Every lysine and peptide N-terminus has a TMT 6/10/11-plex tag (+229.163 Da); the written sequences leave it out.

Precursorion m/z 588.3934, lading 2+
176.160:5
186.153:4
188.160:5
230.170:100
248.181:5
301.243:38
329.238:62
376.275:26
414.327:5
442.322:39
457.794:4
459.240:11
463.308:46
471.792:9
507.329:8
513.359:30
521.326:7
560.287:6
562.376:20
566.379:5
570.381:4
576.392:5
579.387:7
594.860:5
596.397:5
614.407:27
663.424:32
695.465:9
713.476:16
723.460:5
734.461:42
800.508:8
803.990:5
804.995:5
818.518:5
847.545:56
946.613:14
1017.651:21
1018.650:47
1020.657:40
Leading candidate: VLATVSK (confidence 0.99)
Modifications: only the fixed ones
Formula: C48[13C]8H100N10[15N]2O14
Precursor mass error: +2.7 ppm
Bond coverage: 6 of 6
Observed mass: 1174.772 Da
Identified fragments: {"230.170": "whole tag", "301.243": "a1", "329.238": "b1", "376.275": "y1", "414.327": "a2", "442.322": "b2", "463.308": "y2", "513.359": "b3", "562.376": "y3", "579.387": "precursor-H2O++", "596.397": "b4-H2O", "614.407": "b4", "663.424": "y4", "695.465": "b5-H2O", "713.476": "b5", "734.461": "y5", "800.508": "b6", "847.545": "y6"}

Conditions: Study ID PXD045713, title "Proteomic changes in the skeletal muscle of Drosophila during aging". Species of origin: Drosophila melanogaster. Conditions of this sample: run type: fraction series; strain: w1118; material: thorax (skeletal muscle), male; mixed conditions: age 1 week and 8 weeks; fraction: 12. enzyme=trypsin. Acquisition details: instrument Orbitrap Fusion, fragmentation HCD.